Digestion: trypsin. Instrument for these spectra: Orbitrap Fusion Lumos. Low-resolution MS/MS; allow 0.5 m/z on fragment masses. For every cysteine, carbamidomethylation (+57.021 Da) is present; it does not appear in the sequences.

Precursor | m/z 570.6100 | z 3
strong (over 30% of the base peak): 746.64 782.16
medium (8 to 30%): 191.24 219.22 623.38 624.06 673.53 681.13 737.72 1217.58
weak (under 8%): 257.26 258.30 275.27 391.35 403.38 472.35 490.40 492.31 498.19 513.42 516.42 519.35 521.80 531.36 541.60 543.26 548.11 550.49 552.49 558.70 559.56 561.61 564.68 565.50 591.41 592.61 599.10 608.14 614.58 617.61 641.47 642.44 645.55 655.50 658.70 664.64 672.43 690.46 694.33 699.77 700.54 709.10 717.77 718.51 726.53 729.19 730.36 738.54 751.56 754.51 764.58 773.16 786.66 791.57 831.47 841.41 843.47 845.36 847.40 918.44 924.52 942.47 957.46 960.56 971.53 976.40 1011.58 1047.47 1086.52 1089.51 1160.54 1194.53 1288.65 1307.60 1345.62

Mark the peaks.
275.27 y2, 403.38 y3, 516.42 y4, 645.55 y5, 623.38 y10^2+, 681.13 y11^2+, 746.64 y12^2+, 782.16 y13^2+, 521.80 y13^3+, 219.22 b2, 258.30 y2-17, 614.58 y10-18^2+, 737.72 y12-18^2+, 1047.47 b9-18, 191.24 a2, 564.68 p-18^3+

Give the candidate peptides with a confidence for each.
FAMDEREGEEIKQK
ID confidence: almost certain
Lower-ranked matches: n/a

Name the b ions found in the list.
b2.

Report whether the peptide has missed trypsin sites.
Yes: after R6 and K12 (2 in all).

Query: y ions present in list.
y2, y3, y4, y5, y10, y11, y12 and y13.